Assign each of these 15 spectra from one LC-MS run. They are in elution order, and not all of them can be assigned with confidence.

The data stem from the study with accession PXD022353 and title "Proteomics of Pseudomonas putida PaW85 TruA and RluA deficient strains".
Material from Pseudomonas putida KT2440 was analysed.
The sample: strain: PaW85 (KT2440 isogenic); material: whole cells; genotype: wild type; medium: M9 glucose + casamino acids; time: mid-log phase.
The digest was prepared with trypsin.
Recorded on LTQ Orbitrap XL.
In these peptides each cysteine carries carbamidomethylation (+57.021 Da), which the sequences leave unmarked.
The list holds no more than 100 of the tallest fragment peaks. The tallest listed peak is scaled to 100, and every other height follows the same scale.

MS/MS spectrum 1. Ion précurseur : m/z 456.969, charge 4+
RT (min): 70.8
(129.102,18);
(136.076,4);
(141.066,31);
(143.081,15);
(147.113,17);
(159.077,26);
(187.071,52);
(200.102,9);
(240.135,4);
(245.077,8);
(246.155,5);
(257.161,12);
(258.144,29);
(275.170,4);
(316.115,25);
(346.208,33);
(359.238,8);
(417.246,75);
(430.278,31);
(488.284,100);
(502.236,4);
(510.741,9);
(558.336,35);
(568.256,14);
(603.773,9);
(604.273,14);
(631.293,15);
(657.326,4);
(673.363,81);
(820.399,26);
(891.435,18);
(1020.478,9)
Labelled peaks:
y1 +K: 147.11
y2 +Q: 275.17
y3 +A: 346.21
y4 +A: 417.25
y5 +A: 488.28
b2 +AD: 187.07
b3 +E: 316.12
b9: 1020.48
b9 2+: 510.74
b10 2+ +D: 568.26
b11 2+ +A: 603.77
y1-H2O: 129.10
y2-H2O: 257.16
y2-NH3: 258.14
a2: 159.08
AA internal: 143.08
AQ internal: 200.10
DE internal: 245.08
imm Y: 136.08
b11 2+ isotope: 604.27
Match: ADEAYRKADDAMAAAQK
Match confidence: 99%
Residues the ladder does not order: A1-D2, A4-D9

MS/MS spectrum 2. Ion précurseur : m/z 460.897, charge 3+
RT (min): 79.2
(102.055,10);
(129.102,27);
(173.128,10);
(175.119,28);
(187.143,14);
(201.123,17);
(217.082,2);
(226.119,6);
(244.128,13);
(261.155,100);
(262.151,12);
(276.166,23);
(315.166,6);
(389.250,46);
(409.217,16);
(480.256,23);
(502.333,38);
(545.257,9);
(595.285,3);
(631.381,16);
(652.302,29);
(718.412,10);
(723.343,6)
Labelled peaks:
y1 +R: 175.12
y2 +S: 262.15
y3 +F: 409.22
y4 +A: 480.26
y5 +D: 595.29
y6 +G: 652.30
y7 +A: 723.34
b3 +AKD: 315.17
b5 +TE: 545.26
imm E: 102.06
Match: AKDTELAGDAFSR
Match confidence: 99%
Residues the ladder does not order: A1-D3, T4-E5
Apparently also in the isolation window: KVMTTTSELITR/3 at m/z 460.59, with y2 276.17, y3 389.25, y4 502.33, y5 631.38, y6 718.41

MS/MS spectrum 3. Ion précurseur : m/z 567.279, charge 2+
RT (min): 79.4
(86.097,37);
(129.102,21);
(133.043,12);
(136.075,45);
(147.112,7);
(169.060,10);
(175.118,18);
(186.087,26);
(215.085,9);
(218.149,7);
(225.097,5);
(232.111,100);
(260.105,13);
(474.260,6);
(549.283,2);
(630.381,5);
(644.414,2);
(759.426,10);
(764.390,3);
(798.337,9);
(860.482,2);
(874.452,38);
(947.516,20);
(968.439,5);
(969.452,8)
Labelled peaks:
y1 +K: 147.11
y2 +A: 218.15
y6: 630.38
y7 +E: 759.43
y8 +D: 874.45
b2 +CV: 260.11
y1-H2O: 129.10
a1: 133.04
a2: 232.11
imm L/I: 86.10
Match: CVDEAELVAK
Match confidence: 99%
Residues the ladder does not order: C1-V2, A5-V8

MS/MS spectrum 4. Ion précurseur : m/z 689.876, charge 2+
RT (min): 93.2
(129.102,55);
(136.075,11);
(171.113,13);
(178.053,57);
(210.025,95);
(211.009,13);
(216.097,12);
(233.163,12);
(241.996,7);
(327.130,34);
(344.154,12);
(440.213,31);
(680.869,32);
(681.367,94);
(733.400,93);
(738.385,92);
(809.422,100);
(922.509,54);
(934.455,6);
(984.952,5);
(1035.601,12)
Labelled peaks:
y7: 681.37
y8 +G: 738.39
y9 +A: 809.42
y10 +L: 922.51
y11 +L: 1035.60
b2 +QS: 216.10
b4 +GA: 344.15
b4-NH3: 327.13
b5-NH3: 440.21
parent-H2O 2+: 680.87
Match: QSGALLAGPPSPGAR
Match confidence: 90%
Residues the ladder does not order: Q1-S2, G3-A4, P9-R15

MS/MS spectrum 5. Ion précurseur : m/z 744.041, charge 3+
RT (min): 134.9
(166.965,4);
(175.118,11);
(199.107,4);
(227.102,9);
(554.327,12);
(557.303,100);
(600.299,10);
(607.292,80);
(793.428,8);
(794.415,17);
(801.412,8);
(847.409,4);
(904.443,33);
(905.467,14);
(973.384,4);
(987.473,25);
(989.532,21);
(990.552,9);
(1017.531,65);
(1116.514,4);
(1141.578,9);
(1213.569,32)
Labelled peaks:
y1 +R: 175.12
y7: 801.41
y9 +GE: 987.47
y10 +E: 1116.51
y11 +P: 1213.57
y11 2+: 607.29
b7: 847.41
b8 +G: 904.44
b9 +L: 1017.53
a9: 989.53
PE-CO internal: 199.11
PE internal: 227.10
Match: IDRTFVDGLPEGEQDAQIAR
Match confidence: 90%
Residues the ladder does not order: I1-D7, G12-E13, Q14-A19

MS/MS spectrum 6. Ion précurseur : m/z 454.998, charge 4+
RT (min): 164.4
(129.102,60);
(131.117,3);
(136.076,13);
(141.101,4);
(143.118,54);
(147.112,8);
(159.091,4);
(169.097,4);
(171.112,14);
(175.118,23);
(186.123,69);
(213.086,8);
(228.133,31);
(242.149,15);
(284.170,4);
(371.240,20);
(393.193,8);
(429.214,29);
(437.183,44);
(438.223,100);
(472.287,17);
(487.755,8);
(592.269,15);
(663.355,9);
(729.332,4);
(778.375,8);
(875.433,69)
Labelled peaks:
y1 +K: 147.11
y2 +H: 284.17
y5 +EHL: 663.36
y6 +D: 778.38
y7 +P: 875.43
y7 2+: 438.22
y8 2+ +V: 487.76
b2 +GL: 171.11
y1-H2O: 129.10
y7-H2O 2+: 429.21
a2: 143.12
PD internal: 213.09
IN internal: 228.13
LQ internal: 242.15
PDEHL internal: 592.27
PDEHLH internal: 729.33
Match: GLLQGFINVPDEHLHK
Match confidence: 90%
Residues the ladder does not order: G1-L2, L3-N8, E12-L14

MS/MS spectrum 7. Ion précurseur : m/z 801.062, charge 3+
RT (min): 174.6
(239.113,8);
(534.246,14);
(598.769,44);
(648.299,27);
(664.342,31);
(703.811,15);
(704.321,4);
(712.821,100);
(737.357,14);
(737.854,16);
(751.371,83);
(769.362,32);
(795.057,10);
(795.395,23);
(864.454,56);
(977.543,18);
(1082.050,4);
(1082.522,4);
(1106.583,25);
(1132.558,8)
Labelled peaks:
y6: 664.34
y7 +S: 751.37
y8 +L: 864.45
y9 +I: 977.54
y10 +E: 1106.58
y20 2+: 1132.56
b2 +HT: 239.11
b9 2+: 534.25
b10 2+ +E: 598.77
b11 2+ +V: 648.30
b12 2+ +E: 712.82
b13 2+ +I: 769.36
b12-H2O 2+: 703.81
parent-H2O 3+: 795.06
parent-NH3 3+: 795.40
Match: HTTQRQEADEVEILSGVFEGR
Match confidence: 90%
Residues the ladder does not order: T3-D9, G16-R21

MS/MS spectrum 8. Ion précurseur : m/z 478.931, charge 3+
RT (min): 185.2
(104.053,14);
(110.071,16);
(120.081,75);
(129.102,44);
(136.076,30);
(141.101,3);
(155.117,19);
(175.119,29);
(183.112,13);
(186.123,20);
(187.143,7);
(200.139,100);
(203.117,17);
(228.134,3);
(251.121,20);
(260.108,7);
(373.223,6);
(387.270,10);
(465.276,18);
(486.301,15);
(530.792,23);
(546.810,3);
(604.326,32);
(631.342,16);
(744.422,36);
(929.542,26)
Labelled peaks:
y1 +R: 175.12
y3 +VL: 387.27
y5 +ED: 631.34
y6 +L: 744.42
y8 +GK: 929.54
y8 2+: 465.28
y9 2+ +M: 530.79
y10 2+ +F: 604.33
b2 +NI: 228.13
a2: 200.14
GK internal: 186.12
imm M: 104.05
imm F: 120.08
Match: NIFMGKLEDVLR
Match confidence: 99%
Residues the ladder does not order: N1-I2, G5-K6, E8-D9, V10-L11

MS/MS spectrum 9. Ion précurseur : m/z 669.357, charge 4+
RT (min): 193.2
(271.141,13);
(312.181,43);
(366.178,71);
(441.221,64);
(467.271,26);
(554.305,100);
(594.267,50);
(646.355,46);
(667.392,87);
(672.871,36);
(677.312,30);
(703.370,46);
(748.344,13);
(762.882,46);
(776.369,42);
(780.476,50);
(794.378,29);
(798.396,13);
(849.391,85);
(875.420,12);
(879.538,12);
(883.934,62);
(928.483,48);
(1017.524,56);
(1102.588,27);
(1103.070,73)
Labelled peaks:
y2 +HR: 312.18
y3 +E: 441.22
y4 +I: 554.31
y5 +L: 667.39
y6 +L: 780.48
y7 +V: 879.54
y12 2+: 672.87
y18 2+: 1017.52
y20 2+ +GL: 1102.59
b15 2+: 762.88
Match: IGNSVGLSDCTLIGHDGVVLLIEHR
Match confidence: 90%
Residues the ladder does not order: I1-V5, G6-L7, S8-I13, G14-H15, D16-V18, H24-R25

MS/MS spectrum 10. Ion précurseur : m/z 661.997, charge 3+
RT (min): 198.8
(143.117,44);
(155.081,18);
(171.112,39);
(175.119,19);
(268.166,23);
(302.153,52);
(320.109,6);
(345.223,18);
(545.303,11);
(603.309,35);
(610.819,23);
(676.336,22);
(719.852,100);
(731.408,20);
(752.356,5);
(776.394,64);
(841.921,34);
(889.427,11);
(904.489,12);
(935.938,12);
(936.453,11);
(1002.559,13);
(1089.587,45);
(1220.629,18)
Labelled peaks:
y1 +R: 175.12
y5: 603.31
y6 +K: 731.41
y9 +GTI: 1002.56
y10 +S: 1089.59
y10 2+: 545.30
y11 +M: 1220.63
y11 2+: 610.82
y12 2+ +M: 676.34
y14 2+ +LS: 776.39
y15 2+ +M: 841.92
y17 2+ +GM: 935.94
b2 +LG: 171.11
b3 +M: 302.15
b14 2+: 719.85
a2: 143.12
GMM internal: 320.11
Match: LGMMLSMMSGTIKGEIER
Match confidence: 99%
Residues the ladder does not order: L5-S6, G10-I12, E15-E17

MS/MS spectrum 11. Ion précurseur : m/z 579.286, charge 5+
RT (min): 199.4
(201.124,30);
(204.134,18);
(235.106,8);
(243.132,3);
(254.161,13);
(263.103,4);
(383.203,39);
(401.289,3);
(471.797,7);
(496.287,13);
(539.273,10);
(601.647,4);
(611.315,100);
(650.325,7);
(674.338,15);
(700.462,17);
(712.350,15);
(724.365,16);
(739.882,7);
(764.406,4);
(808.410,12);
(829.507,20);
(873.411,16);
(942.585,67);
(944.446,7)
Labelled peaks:
y2 +GK: 204.13
y5 3+ +HFI: 201.12
y6 +Y: 764.41
y13 2+: 739.88
y14 2+ +H: 808.41
y14 3+: 539.27
y16 3+ +FW: 650.33
y18 3+ +DA: 712.35
b2 +RP: 254.16
b3 +E: 383.20
b4 +L: 496.29
b5 +D: 611.32
b7 +FD: 873.41
b8 +A: 944.45
DF-CO internal: 235.11
EL internal: 243.13
DF internal: 263.10
Match: RPELDFDAFWHEGSKAELYHFIGK
Match confidence: 99%
Residues the ladder does not order: R1-P2, F9-W10, E12-L18, H20-I22, G23-K24

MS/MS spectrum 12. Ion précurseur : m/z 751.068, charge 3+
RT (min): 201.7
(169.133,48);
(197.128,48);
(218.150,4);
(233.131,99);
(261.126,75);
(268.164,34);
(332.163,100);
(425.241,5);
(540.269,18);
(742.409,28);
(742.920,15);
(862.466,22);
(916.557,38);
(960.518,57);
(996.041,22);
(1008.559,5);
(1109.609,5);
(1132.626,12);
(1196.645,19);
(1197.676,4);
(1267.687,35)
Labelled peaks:
y2 +AK: 218.15
y9: 1008.56
y10 +T: 1109.61
y11 +S: 1196.65
y12 +A: 1267.69
y16 2+: 862.47
y18 2+ +PV: 960.52
y19 2+ +A: 996.04
b2 +M[+15.9949]I: 261.13
b3 +A: 332.16
b2-CH4SO: 197.13
b3-CH4SO: 268.16
a2: 233.13
PVLD internal: 425.24
PVLDD internal: 540.27
Match: M[+15.9949]IAPVLDDIASTYEGKLTVAK
Match confidence: 85%
Residues the ladder does not order: M1-I2, P4-V5, L6-I9, Y13-V19, A20-K21

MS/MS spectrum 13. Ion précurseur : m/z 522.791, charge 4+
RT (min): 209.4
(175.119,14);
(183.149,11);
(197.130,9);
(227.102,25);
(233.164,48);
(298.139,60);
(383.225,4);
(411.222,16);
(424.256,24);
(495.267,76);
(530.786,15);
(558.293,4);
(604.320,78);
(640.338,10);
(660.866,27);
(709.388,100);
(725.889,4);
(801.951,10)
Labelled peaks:
y1 +R: 175.12
y8 2+: 495.27
y9 2+ +A: 530.79
y10 2+ +F: 604.32
y11 2+ +L: 660.87
y12 2+ +P: 709.39
b5: 558.29
a2: 233.16
PE internal: 227.10
PEA internal: 298.14
IPEA internal: 411.22
Match: FIPEALPLFAPNVNSFRR
Match confidence: 90%
Residues the ladder does not order: F1-A5, P11-R17

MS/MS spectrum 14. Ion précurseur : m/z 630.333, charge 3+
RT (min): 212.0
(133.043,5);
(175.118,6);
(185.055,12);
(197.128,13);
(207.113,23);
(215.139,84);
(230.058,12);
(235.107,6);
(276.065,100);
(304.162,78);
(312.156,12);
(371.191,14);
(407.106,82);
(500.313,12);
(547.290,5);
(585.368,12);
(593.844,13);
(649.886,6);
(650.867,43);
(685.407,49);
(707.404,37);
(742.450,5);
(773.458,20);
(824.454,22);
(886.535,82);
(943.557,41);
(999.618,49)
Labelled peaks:
y9: 886.54
y10 +I: 999.62
y10 2+: 500.31
y12 2+ +GI: 585.37
y13 2+ +E: 649.89
y14 2+ +A: 685.41
b2 +CD: 276.07
b3 +M: 407.11
a1: 133.04
IAEG internal: 371.19
Match: CDMIAEGIIGAVKEVGVK
Match confidence: 90%
Residues the ladder does not order: C1-D2, G7-I8, G10-K18

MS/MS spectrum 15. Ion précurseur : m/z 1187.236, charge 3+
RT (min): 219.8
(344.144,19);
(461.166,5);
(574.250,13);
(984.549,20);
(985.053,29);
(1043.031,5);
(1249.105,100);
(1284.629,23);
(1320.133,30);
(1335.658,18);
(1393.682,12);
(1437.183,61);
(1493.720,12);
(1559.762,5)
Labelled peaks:
y23 2+: 1249.11
y24 2+ +A: 1284.63
y25 2+ +A: 1320.13
y26 2+ +F: 1393.68
y27 2+ +S: 1437.18
y28 2+ +I: 1493.72
b3 +IDD: 344.14
b5 +VM: 574.25
DDVM internal: 461.17
Match: IDDVMISFAAPGGSVGPHFDNYDVFLLQGHGQR
Match confidence: 60%